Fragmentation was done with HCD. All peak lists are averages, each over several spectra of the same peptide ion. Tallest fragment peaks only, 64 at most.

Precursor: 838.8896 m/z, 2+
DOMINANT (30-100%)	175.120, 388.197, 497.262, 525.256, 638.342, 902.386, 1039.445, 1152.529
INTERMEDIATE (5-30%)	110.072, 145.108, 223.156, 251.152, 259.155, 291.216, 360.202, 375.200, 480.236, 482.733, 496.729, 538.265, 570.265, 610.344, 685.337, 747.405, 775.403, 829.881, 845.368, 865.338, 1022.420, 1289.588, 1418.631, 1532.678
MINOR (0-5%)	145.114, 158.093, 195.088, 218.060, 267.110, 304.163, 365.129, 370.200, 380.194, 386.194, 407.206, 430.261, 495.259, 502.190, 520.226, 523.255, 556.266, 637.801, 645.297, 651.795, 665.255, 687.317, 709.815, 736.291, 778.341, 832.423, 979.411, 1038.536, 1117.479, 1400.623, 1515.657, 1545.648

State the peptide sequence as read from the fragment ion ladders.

The precursor is at m/z 838.8896, its charge is 2+, and its neutral mass is 1675.765 Da.

The y-ion series, read from the C-terminus, with a start of 19.018 (water plus a proton):
y1 175.120: +156.102 = R
y2 304.163: +129.043 = E
y3 375.200: +71.037 = A
y4 538.265: +163.065 = Y
y5 685.337: +147.072 = F
y? 845.368: +160.031 = a gap (could be C + G, in either order)
y? 902.386: +57.018 = G
y? 1039.445: +137.059 = H
y? 1152.529: +113.084 = L/I
y? 1289.588: +137.059 = H
y? 1418.631: +129.043 = E
Taking the last y ion from MH+ leaves 258.14 = N with the terminal +144.10

b ladder, read from the N-terminal end, beginning with a proton (1.007):
b1 259.155: +258.148 = N with the terminal +144.10
b2 388.197: +129.042 = E
b3 525.256: +137.059 = H
b4 638.342: +113.086 = L/I
b5 775.403: +137.061 = H
b6 832.423: +57.020 = G

The steps fix [iTRAQ4plex]-NEHLHG[160.031 Da]FYAER, where a mass stands for residues that they leave open. L is written for L/I.

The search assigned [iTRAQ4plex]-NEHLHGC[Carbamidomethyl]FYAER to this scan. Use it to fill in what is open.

- C[Carbamidomethyl]: calculated 160.031, observed 160.031
Whole peptide: calculated 1675.765 Da, measured 1675.765.

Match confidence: 99%
Identified fragments: 175.120 (y1), 304.163 (y2), 375.200 (y3), 538.265 (y4), 685.337 (y5), 845.368 (y6), 902.386 (y7), 1039.445 (y8), 520.226 (y8++), 1152.529 (y9), 1289.588 (y10), 645.297 (y10++), 1418.631 (y11), 709.815 (y11++), 259.155 (b1), 388.197 (b2), 525.256 (b3), 638.342 (b4), 775.403 (b5), 832.423 (b6), 496.729 (b7++), 570.265 (b8++), 651.795 (b9++), 687.317 (b10++), 158.093 (y1-NH3), 1022.420 (y8-NH3), 1400.623 (y11-H2O), 360.202 (a2), 497.262 (a3), 610.344 (a4), 747.405 (a5), 829.881 (precursor-H2O++), 195.088 (HG internal), 218.060 (GC[Carbamidomethyl] internal), 223.156 (HL-CO internal), 251.152 (HL internal), 267.110 (EH internal), 365.129 (GC[Carbamidomethyl]F internal), 380.194 (EHL internal), 502.190 (HGC[Carbamidomethyl]F internal), 110.072 (Imm-H), 145.108 (intact tag)